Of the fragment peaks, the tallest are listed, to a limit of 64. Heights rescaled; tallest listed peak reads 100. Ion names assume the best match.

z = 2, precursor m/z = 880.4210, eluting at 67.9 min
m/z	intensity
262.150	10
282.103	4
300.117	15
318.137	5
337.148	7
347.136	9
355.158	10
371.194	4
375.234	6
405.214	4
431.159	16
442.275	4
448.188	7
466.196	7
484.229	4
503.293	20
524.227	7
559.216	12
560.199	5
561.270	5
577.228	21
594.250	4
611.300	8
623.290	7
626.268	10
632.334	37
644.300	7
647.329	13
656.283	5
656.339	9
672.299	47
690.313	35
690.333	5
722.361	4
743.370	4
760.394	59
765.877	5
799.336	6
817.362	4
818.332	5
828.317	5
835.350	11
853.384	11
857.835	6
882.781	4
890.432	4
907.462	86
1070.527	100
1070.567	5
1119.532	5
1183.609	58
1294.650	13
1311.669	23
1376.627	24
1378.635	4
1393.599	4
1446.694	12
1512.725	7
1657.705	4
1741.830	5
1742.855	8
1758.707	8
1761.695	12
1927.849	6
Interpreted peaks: 262.150 y(2); 300.117 b(3)-H2O; 347.136 internal SMQ; 371.194 internal EQI; 375.234 y(3); 405.214 internal QLY; 431.159 b(4)-H2O; 448.188 internal TSMQ; 503.293 y(4); 559.216 b(5)-H2O; 560.199 b(5)-NH3; 577.228 b(5); 632.334 y(5); 647.329 y(10)-H2O²⁺; 656.339 y(10)²⁺; 672.299 b(6)-H2O; 690.313 b(6); 743.370 y(6)-NH3; 760.394 y(6); 890.432 y(7)-NH3; 907.462 y(7); 1070.527 y(8); 1183.609 y(9); 1294.650 y(10)-NH3; 1311.669 y(10); 1512.725 y(12)-NH3
Best candidate: ETSMQLYFQEQISR
Conf.: 99%
Close rivals: -
Mods: none
Elemental formula: C76H118N20O26S
Theoretical neutral mass: 1758.8247 Da
Precursor error: +1.6 ppm
Explained intensity: 71%
Neutral mass: 1758.827 Da

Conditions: For digestion, trypsin was used. Instrument for these spectra: timsTOF Pro.